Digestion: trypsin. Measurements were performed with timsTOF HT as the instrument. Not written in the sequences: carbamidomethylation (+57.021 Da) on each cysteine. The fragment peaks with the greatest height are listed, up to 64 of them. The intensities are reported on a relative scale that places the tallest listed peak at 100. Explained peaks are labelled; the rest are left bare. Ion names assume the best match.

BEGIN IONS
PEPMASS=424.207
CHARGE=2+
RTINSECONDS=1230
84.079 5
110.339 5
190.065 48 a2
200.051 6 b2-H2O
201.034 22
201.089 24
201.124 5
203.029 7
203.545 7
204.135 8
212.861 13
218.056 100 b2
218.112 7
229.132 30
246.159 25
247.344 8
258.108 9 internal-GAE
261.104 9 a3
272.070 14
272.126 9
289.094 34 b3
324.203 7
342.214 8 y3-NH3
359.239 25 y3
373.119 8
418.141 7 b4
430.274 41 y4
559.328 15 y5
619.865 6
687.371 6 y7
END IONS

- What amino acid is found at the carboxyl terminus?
  Arginine, i.e. R.

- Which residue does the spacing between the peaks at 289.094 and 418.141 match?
  The residue matching the gap of 129.047 is glutamate (E), residue mass 129.043.

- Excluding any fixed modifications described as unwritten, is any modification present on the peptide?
  None.

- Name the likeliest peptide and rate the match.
  CGAEAALR - secure

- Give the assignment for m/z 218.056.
  What appears at m/z 218.056 is b2, namely the first 2 residues (CG), charge 1+.

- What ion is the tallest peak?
  The ion b2 accounts for m/z 218.056: the first 2 residues (CG), charge 1+.

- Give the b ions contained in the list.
  b2, b3 and b4.